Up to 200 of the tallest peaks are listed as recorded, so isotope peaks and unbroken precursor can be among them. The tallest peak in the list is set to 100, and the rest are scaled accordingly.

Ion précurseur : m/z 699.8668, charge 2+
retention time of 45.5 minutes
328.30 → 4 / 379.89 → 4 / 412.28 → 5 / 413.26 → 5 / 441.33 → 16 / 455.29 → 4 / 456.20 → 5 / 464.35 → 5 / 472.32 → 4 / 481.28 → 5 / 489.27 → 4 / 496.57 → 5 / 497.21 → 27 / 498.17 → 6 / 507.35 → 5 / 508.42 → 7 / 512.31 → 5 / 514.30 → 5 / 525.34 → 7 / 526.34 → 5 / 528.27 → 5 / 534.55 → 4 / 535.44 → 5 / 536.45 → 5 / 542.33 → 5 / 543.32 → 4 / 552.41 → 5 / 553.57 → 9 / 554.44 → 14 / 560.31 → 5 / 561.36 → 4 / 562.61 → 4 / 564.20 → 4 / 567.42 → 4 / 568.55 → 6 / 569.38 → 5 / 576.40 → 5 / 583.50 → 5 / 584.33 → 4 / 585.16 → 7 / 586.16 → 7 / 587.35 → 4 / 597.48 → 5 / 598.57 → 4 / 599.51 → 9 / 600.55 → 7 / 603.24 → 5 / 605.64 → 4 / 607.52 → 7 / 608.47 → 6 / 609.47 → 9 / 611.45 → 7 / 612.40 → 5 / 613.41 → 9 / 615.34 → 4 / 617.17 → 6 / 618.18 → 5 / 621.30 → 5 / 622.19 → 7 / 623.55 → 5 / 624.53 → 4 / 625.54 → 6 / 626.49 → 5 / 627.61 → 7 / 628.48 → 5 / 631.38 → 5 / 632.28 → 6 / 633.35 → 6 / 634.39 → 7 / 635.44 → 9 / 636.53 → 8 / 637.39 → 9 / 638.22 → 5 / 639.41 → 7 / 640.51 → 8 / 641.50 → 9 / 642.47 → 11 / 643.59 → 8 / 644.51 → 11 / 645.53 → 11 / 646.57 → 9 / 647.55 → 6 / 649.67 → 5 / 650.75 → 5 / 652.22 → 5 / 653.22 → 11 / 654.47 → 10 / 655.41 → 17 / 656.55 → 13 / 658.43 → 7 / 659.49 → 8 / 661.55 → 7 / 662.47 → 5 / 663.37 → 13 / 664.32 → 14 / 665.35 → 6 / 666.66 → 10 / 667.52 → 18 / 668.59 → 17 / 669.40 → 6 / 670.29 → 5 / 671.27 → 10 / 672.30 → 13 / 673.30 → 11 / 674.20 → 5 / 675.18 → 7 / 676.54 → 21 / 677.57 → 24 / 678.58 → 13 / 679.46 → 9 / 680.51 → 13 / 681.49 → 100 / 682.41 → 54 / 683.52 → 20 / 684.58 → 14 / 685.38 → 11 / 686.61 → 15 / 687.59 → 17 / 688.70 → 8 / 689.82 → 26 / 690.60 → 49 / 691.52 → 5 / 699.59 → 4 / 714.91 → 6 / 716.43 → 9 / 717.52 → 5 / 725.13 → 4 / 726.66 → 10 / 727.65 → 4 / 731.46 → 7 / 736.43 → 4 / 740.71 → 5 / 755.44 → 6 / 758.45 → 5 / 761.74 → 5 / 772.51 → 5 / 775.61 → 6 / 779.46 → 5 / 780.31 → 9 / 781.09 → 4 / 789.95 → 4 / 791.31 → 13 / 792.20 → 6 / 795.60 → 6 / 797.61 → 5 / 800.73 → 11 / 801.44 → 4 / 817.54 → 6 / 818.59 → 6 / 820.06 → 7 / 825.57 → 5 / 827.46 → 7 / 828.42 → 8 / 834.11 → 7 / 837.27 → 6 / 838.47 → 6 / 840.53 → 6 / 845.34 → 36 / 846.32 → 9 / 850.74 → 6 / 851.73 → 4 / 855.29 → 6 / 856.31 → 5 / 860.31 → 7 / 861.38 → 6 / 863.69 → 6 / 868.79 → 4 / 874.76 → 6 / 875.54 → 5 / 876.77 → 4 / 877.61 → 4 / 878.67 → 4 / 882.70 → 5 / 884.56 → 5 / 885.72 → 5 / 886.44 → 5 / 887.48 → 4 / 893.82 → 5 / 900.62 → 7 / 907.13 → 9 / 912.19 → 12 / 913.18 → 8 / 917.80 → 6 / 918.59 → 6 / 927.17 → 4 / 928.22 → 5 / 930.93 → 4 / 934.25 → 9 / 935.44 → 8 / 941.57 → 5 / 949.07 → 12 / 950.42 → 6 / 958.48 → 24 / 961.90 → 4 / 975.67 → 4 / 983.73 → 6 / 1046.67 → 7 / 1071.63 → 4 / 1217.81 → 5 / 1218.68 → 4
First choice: ITLIIGGSYGAGNY
P(correct): 75%
Neutral mass: 1397.719 Da
Fragment assignments:
b3 328.30
b4 441.33
y5 481.28
b5-H2O 536.45
b5 554.44
a6 583.50
b6 611.45
a7 640.51
prec-H2O^2 690.60
y9 845.34
y9 M+1 846.32
b9 918.59
y10 958.48
b10 975.67
b11 1046.67

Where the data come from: This sample is of Homo sapiens origin. Experimental condition: strain: HEK293T; material: cells; treatment: bait: MALAT1-targeting guide RNA; method: CARPID proximity labelling, LC-MS/MS. The protein sample was treated with trypsin for digestion. Low-resolution MS/MS; allow 0.5 m/z on fragment masses.